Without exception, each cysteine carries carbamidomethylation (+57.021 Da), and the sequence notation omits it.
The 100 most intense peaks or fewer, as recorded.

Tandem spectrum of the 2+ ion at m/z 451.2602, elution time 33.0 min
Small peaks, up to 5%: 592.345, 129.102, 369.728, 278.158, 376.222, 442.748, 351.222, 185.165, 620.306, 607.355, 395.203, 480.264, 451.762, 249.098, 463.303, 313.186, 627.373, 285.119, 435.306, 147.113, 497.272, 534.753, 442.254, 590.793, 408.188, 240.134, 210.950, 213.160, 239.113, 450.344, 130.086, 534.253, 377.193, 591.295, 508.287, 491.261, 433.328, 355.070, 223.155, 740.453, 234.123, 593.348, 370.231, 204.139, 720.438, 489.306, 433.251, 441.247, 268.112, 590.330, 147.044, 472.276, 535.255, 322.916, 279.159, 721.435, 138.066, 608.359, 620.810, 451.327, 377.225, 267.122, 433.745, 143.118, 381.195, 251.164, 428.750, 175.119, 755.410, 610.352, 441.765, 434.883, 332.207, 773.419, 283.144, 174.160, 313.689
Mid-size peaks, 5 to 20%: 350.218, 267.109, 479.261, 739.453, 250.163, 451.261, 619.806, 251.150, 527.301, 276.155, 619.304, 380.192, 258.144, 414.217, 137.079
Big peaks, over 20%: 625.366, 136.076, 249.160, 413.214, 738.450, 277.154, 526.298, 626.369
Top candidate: YLVLHEK
ID confidence: 99%
Modified residues: none
Monoisotopic mass: 900.5069 Da
Mass error: -1.2 ppm
Bond coverage: 6 of 6
Precursor neutral mass: 900.506 Da
Residues whose order the peaks leave open: none
Peak annotations: 147.113 (y1), 276.155 (y2), 413.214 (y3), 526.298 (y4), 625.366 (y5), 313.186 (y5++), 738.450 (y6), 369.728 (y6++), 277.154 (b2), 376.222 (b3), 489.306 (b4), 755.410 (b6), 129.102 (y1-H2O), 130.086 (y1-NH3), 258.144 (y2-H2O), 395.203 (y3-H2O), 508.287 (y4-H2O), 607.355 (y5-H2O), 720.438 (y6-H2O), 249.160 (a2), 442.254 (precursor-H2O++), 442.748 (precursor-NH3++), 451.261 (precursor++), 185.165 (internal LV-CO), 213.160 (internal LV), 223.155 (internal LH-CO), 239.113 (internal HE-CO), 249.098 (internal HE-H2O), 251.150 (internal LH), 267.109 (internal HE), 350.218 (internal VLH), 380.192 (internal LHE), 463.303 (internal LVLH), 479.261 (internal VLHE), 136.076 (Y immonium), 137.079 (Y immonium isotope), 250.163 (a2 isotope), 251.164 (a2 2nd isotope), 268.112 (internal HE isotope), 278.158 (b2 isotope), 279.159 (b2 2nd isotope), 313.689 (y5++ isotope), 351.222 (internal VLH isotope), 370.231 (y6++ isotope), 377.225 (b3 isotope), 381.195 (internal LHE isotope), 414.217 (y3 isotope), 451.762 (precursor++ isotope), 480.264 (internal VLHE isotope), 527.301 (y4 isotope), 608.359 (y5-H2O isotope), 626.369 (y5 isotope), 627.373 (y5 2nd isotope), 721.435 (y6-H2O isotope), 739.453 (y6 isotope), 740.453 (y6 2nd isotope)

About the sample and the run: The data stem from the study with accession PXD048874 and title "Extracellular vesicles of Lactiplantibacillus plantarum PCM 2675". Cleavage enzyme: trypsin. The experiment used Q Exactive HF as its mass spectrometer.